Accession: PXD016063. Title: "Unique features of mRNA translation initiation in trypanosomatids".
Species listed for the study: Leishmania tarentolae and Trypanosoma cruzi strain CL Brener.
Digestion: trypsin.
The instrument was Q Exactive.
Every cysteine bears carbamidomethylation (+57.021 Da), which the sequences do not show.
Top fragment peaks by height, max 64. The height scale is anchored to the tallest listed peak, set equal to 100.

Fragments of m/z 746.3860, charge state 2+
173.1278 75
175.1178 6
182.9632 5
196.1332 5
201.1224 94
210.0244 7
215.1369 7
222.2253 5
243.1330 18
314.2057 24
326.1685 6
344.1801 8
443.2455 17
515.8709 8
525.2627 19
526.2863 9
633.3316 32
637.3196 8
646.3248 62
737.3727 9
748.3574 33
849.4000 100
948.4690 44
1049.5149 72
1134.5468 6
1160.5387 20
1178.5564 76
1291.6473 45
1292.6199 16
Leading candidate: TVIETVTDSENKR (99%)
Share of listed intensity explained: 94% | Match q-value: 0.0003 | Protein's organism: Trypanosoma cruzi
Marked peaks:
173.1278 75 a2
175.1178 6 y1
182.9632 5 n/a
196.1332 5 n/a
201.1224 94 b2
210.0244 7 n/a
215.1369 7 IE-CO internal
222.2253 5 n/a
243.1330 18 IE internal
314.2057 24 b3
326.1685 6 IET-H2O internal
344.1801 8 IET internal
443.2455 17 b4
515.8709 8 n/a
525.2627 19 y9++
526.2863 9 b5-H2O
633.3316 32 y5
637.3196 8 y11-H2O++
646.3248 62 y11++
737.3727 9 parent-H2O++
748.3574 33 y6
849.4000 100 y7
948.4690 44 y8
1049.5149 72 y9
1134.5468 6 n/a
1160.5387 20 y10-H2O
1178.5564 76 y10
1291.6473 45 y11
1292.6199 16 n/a